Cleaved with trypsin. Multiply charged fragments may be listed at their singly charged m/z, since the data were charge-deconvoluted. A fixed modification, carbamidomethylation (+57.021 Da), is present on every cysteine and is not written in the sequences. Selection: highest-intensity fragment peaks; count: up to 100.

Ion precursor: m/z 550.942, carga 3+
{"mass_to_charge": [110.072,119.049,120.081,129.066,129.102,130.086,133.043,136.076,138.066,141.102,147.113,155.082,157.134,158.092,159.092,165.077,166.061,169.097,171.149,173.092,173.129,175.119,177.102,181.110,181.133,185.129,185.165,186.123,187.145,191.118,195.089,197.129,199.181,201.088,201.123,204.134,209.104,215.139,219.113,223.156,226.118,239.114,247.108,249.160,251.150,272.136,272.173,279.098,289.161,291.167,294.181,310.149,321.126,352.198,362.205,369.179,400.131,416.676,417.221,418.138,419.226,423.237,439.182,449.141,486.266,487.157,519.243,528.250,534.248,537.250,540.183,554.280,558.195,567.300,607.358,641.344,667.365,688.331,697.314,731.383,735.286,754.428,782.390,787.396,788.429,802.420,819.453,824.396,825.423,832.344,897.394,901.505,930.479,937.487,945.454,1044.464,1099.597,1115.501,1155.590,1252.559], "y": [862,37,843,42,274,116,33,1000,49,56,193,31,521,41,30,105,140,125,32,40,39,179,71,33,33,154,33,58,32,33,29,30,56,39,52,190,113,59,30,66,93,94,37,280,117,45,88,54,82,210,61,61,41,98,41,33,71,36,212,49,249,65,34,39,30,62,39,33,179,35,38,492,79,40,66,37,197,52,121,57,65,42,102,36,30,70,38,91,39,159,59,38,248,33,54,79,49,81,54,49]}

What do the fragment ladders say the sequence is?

Charge 3+ and m/z 550.942 put the neutral mass of the precursor at 1649.804 Da.

y-ion series, C-terminus onward, starting at 19.018 (water plus a proton):
y1 147.113: +128.095 = K
y2 204.134: +57.021 = G
y3 291.167: +87.033 = S
y4 362.205: +71.038 = A
y5 419.226: +57.021 = G
y6 534.248: +115.022 = perhaps D
y7 697.314: +163.066 = Y
y9 897.394: +200.080 = a gap that may be A + E (this step gives no order)
y10 1044.464: +147.070 = F
y11 1115.501: +71.037 = A
y12 1252.559: +137.058 = H
MH+ exceeds the last y ion by 398.25, corresponding to a gap (residues unknown)

b ions in order from the N-terminus, measured from a proton (1.007):
b2 185.129: +184.122 = a gap that may be A + L/I (this step gives no order)
b? 607.358: +422.229 = a gap (residues unknown)
b? 754.428: +147.070 = F

b 185.129 plus y 1252.559 differs from the neutral mass plus two protons by 214.13 = a gap that may be L/I + T (this step gives no order)

Together the steps give [184.122 Da][214.13 Da]HAF[200.080 Da]Y[115.022 Da]GASGK, with each open stretch written as its mass.

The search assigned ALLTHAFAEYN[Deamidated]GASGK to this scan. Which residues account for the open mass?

Gap 184.122 -> AL (184.121)
Gap 214.13 -> LT (214.132)
Gap 200.080 -> AE (200.080)
Gap 115.022 -> N[Deamidated] (115.027)
The peptide's calculated mass is 1649.805 Da.

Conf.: secure, 99%
What each peak is:
imm. H 110.072
imm. F 120.081
GA internal 129.066
y1-H2O 129.102
y1-NH3 130.086
imm. Y 136.076
y1 147.113
a2 157.134
y4-NH3++ 173.092
HA-CO internal 181.110
b2 185.129
y2-H2O 186.123
LT-CO internal 187.145
AF-CO internal 191.118
LT-H2O internal 197.129
AE internal 201.088
y2 204.134
HA internal 209.104
LT internal 215.139
AF internal 219.113
TH internal 239.114
YN[Deamidated] internal 279.098
y3 291.167
THA internal 310.149
LTH internal 352.198
y4 362.205
y5 419.226
LTHA internal 423.237
y6 534.248
b6 607.358
y7 697.314
b7 754.428
y9 897.394
y10 1044.464
y11 1115.501
y12 1252.559